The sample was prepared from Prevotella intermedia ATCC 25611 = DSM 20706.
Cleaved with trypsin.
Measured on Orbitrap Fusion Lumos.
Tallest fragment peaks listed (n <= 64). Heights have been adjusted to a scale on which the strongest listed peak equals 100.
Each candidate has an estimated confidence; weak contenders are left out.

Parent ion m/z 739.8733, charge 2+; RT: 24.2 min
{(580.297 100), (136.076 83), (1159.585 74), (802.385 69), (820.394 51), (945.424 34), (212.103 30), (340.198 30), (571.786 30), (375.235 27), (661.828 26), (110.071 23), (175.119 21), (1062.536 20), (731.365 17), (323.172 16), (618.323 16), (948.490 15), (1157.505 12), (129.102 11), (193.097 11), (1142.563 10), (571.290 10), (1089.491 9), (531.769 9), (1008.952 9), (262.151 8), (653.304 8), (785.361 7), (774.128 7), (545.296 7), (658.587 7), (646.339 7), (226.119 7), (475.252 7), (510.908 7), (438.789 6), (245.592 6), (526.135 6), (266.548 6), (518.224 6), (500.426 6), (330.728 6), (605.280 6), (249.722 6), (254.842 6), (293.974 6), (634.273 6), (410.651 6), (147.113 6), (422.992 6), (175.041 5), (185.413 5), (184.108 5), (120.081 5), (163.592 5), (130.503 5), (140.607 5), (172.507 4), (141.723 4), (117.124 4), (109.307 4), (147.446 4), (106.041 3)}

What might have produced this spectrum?
VGYPNKW[Oxidation]QDLSR
Certainty: fairly high, 90%
Alternatives: -

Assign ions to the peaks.
y1 +R 175.119, y2 +S 262.151, y3 +L 375.235, y5 +QD 618.323, y6 +W[Oxidation] 820.394, y7 +K 948.490, y8 +N 1062.536, y8^2 531.769, y9 +P 1159.585, y9^2 580.297, y10^2 +Y 661.828, y6-18 802.385, y9-17 1142.563, y9-18^2 571.290, y9-17^2 571.786, a2 129.102, parent-17^2 731.365, internal-PN-28 184.108, internal-PN 212.103, internal-PNK 340.198, internal-PNKW[Oxidation]QD 785.361, Y immonium 136.076

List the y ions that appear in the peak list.
y1, y2, y3, y5, y6, y7, y8, y9 and y10.